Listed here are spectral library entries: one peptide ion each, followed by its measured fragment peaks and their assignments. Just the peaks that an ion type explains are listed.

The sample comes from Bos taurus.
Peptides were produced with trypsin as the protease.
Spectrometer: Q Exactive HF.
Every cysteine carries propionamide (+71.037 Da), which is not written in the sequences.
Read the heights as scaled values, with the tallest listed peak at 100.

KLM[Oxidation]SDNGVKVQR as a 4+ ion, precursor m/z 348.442
175.118   100% y1+
265.673   32% y4++
303.176   37% y2+
343.719   49% y6++
389.221   31% b3+
392.225   32% y7-NH3++
400.740   52% y7++
402.244   59% y3+
530.338   66% y4+
Estimated probability: 99%

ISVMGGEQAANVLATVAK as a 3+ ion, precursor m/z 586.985
129.102   20% y1-H2O+
130.086   10% y1-NH3+
147.113   18% y1+
173.128   25% a2+
187.106   13% int. SV
201.123   34% b2+
218.149   31% y2+
244.091   16% int. GGE
257.124   9% int. AAN
282.181   51% b3-H2O+
300.192   24% b3+
317.216   15% y3+
372.150   10% int. GGEQ
418.265   25% y4+
431.229   27% b4+
489.303   53% y5+
602.387   100% y6+
701.453   25% y7+
802.373   23% b8+
815.498   53% y8+
873.410   14% b9+
886.533   27% y9+
957.572   14% y10+
Estimated probability: 99%